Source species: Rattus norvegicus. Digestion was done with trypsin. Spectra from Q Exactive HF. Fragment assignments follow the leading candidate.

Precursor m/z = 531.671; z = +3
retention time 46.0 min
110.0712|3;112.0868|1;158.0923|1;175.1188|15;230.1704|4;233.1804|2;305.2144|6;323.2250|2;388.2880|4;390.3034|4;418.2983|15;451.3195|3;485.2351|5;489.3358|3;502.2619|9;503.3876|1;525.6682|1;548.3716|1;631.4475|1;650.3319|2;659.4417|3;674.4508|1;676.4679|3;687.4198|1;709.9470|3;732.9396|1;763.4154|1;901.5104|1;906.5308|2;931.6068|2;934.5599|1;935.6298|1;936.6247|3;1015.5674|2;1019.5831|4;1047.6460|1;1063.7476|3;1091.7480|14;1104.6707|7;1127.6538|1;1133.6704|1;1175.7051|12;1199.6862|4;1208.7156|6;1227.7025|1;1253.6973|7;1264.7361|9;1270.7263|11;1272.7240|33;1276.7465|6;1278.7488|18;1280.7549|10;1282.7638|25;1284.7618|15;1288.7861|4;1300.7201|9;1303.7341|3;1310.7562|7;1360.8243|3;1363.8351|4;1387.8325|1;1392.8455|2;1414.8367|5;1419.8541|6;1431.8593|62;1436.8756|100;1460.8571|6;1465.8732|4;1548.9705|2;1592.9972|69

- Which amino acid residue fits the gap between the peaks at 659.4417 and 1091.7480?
  gap=432.3063; residue=lysine (K) with a TMTpro tag; residue mass=432.3021

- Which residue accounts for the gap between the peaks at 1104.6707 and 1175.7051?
  Difference 71.0344, in line with alanine (A) (residue mass 71.0371).

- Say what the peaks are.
  1592.9972 -> parent+, 418.2983 -> b1+, 175.1188 -> y1+, 1091.7480 -> b5+, 1175.7051 -> y8+, 502.2619 -> y4+, 1104.6707 -> y7+, 305.2144 -> cleaved tag, 485.2351 -> y4-NH3+, 390.3034 -> a1+, 659.4417 -> b4+, 709.9470 -> b8++, 489.3358 -> b2+, 1063.7476 -> a5+, 934.5599 -> y5+, 158.0923 -> y1-NH3+, 112.0868 -> imm R-NH3, 1047.6460 -> y6+, 631.4475 -> a4+, 525.6682 -> parent-H2O+++

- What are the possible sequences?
  (tmtpro)-LAGLK(tmtpro)PTER (confidence 99%)